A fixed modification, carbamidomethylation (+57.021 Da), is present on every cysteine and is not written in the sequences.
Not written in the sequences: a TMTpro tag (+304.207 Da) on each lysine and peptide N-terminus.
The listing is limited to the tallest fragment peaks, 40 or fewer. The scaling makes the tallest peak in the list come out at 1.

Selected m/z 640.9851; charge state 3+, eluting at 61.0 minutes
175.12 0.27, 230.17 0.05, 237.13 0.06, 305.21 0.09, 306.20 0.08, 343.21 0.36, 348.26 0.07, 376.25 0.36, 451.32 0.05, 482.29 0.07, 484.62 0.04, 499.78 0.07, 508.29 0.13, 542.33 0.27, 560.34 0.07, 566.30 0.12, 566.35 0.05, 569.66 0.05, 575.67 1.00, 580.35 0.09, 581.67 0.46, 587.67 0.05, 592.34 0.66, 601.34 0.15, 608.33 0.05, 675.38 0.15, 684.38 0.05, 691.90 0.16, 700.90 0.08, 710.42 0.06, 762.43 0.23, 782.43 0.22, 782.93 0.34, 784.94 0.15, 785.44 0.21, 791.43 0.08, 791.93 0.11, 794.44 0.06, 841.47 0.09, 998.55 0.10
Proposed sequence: APS[Phospho]PAPRPVPGS[Phospho]PAR
Probability: 0.99
Modifications: phosphorylation on S3 and phosphorylation on S12
Monoisotopic mass: 1919.9345 Da
Mass error: -0.5 ppm
Explained intensity: 42%
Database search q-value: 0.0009
Source protein: Rootletin (CROCC, Q5TZA2)
Residues: 1449-1463
Residues whose order the peaks leave open: P2-S12, P13-A14
Peak labels:
| m/z | ion |
|---|---|
| 175.12 | y1 |
| 305.21 | whole tag |
| 343.21 | y3 |
| 348.26 | a1 |
| 376.25 | b1 |
| 482.29 | b7-H3PO4++ |
| 508.29 | y10-H3PO4++ |
| 542.33 | b3-H3PO4 |
| 566.30 | y6-H3PO4 |
| 580.35 | b9-H3PO4++ |
| 592.34 | y12-H3PO4++ |
| 608.33 | precursor-H3PO4+++ |
| 710.42 | b5-H3PO4 |
| 762.43 | y8-H3PO4 |

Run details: Taxonomy: Homo sapiens. The sample: material: cortical organoids. The enzyme used for digestion was trypsin. Which instrument and fragmentation? Orbitrap Fusion Lumos and HCD.